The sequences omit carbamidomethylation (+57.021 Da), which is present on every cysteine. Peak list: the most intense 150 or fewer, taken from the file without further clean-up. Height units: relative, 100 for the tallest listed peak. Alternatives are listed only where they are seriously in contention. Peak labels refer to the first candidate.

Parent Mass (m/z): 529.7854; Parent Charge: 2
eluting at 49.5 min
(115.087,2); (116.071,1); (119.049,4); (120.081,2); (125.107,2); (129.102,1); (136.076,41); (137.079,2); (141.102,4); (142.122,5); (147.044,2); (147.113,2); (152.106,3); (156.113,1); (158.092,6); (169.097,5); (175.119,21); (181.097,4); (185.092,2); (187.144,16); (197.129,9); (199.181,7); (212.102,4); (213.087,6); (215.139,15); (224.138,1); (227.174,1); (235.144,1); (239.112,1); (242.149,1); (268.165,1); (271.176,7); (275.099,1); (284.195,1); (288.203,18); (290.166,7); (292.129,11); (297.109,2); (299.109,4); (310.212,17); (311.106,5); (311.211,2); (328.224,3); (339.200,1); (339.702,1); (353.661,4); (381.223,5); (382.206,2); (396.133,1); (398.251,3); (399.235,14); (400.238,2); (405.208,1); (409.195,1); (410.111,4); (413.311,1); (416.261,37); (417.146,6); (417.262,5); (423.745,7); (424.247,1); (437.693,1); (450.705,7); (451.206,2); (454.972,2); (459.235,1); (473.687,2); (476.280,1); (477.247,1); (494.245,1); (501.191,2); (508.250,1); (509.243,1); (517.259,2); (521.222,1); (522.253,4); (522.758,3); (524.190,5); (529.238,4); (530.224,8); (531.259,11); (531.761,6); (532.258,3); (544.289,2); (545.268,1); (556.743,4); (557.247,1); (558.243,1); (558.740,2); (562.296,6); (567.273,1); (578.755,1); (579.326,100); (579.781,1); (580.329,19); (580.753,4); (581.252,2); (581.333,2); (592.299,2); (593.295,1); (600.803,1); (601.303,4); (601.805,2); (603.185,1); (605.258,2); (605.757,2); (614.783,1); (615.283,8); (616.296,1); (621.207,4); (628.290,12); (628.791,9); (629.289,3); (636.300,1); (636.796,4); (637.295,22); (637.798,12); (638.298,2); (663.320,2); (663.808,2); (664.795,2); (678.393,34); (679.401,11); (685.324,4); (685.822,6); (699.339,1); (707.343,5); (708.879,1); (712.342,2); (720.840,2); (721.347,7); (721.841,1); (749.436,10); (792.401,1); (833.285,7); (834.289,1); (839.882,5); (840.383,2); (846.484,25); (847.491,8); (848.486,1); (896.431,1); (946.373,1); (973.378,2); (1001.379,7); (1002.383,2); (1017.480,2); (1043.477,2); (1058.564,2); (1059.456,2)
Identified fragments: 579.326 [y4], 136.076 [Imm-Y], 416.261 [y3], 678.393 [y5], 846.484 [y7], 175.119 [y1], 580.329 [y4 isotope], 288.203 [y2], 399.235 [y3-NH3], 292.129 [b3-H2O], 679.401 [y5 isotope], 749.436 [y6], 847.491 [y7 isotope], 271.176 [y2-NH3], 423.745 [y7^2+], 290.166 [y4^2+], 562.296 [y4-NH3], 213.087 [b2], 158.092 [y1-NH3], 417.262 [y3 isotope], 169.097 [int PA], 141.102 [int PA-CO], 398.251 [y3-H2O], 1058.564 [precursor], 581.333 [y4 2nd isotope], 400.238 [y3-NH3 isotope], 185.092 [a2], 137.079 [Imm-Y isotope], 268.165 [int PAV], 339.702 [y5^2+], 424.247 [y7^2+ isotope], 242.149 [int QL]
Likeliest peptide: PDPAVYQLR
Estimated probability: 98%
Other candidates: none found
Mods: none | Chemical formula: C48H75N13O14 | Monoisotopic mass: 1057.5556 Da | Error: +0.6 ppm | Matched intensity: 50% | Backbone bonds with an ion: 7 of 8 | Order taken from the database: P1-D2

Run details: Material from Homo sapiens was analysed. Fragmented using HCD.